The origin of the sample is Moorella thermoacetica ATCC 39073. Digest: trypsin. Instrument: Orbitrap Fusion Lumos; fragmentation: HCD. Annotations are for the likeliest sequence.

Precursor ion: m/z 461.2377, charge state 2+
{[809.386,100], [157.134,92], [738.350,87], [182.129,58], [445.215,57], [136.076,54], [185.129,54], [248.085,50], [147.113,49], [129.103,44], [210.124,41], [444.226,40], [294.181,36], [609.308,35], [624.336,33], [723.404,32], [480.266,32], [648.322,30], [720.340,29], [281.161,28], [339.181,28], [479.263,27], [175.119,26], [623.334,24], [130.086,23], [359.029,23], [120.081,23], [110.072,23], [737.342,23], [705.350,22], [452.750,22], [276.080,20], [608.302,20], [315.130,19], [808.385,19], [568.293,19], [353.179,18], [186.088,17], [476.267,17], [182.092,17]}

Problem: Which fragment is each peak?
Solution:
* 147.113 = y1+ +K
* 294.181 = y2+ +F
* 479.263 = y4+ +GQ
* 608.302 = y5+ +E
* 737.342 = y6+ +E
* 808.385 = y7+ +A
* 185.129 = b2+ +LA
* 129.103 = y1-H2O+
* 130.086 = y1-NH3+
* 157.134 = a2+
* 315.130 = internal EGQ
* 120.081 = Imm-F

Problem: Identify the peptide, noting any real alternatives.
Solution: LAEEGQFK
Match confidence: secure

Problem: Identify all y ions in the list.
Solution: y1, y2, y4, y5, y6 and y7.

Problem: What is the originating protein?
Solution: AMP-dependent synthetase and ligase (Moth_0503, Q2RL56), residues 257 to 264 (shared; other genes: 1).

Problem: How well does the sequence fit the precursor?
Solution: A theoretical m/z of 461.2374 puts the error at +0.5 ppm.

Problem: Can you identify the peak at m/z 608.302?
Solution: Ion: y5+. m/z: 608.302. Corresponds to the last 5 residues (EGQFK), charge 1+.